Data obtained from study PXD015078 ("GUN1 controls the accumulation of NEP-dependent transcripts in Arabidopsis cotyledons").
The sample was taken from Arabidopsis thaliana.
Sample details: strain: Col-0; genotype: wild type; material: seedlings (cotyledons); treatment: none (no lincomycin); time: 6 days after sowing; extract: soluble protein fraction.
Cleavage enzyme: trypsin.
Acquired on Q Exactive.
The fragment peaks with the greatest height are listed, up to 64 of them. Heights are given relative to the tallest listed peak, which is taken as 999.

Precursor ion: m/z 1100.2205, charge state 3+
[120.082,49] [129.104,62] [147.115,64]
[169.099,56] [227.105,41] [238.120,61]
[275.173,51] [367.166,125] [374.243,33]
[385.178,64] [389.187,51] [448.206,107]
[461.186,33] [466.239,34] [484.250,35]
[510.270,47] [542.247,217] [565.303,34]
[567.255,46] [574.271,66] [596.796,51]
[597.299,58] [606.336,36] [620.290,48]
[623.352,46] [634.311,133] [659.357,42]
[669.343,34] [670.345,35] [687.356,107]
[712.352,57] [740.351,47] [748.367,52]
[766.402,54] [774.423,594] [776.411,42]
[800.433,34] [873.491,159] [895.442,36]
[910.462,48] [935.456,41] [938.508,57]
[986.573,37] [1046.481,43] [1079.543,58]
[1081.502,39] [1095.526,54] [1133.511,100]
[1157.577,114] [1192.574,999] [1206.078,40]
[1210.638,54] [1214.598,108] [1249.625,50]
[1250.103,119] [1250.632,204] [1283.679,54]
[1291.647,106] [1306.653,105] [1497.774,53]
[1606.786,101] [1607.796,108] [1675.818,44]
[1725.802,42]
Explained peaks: y1 +K at 147.12, y3 +GA at 275.17, y4 +V at 374.24, y6 +TM at 606.34, y8 +PA at 774.42, y9 +V at 873.49, y10 +L at 986.57, y12 +SH at 1210.64, y15 +TAD at 1497.77, y24²⁺ at 1214.60, y25²⁺ +A at 1250.10, y26²⁺ +L at 1306.65, b7 at 574.27, b8 +I at 687.36, b9 +L at 800.43, b13 at 1157.58, y1-H2O at 129.10, y7-H2O at 659.36, y24-NH3²⁺ at 1206.08, b7-CH4SO at 510.27, b8-CH4SO at 623.35, b8-H2O at 669.34, internal AGM(+15.99)I at 389.19
Top hit: LAGGAGM(+15.99)ILANTAESGEELTADSHLVPATMVGAK - 0.90
Molecular formula: C139H232N38O50S2
Monoisotopic mass: 3297.6221 Da
Precursor error: +5.3 ppm
Share of listed intensity explained: 36%
Bonds covered: 14 of 33
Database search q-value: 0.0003
Observed mass: 3297.640 Da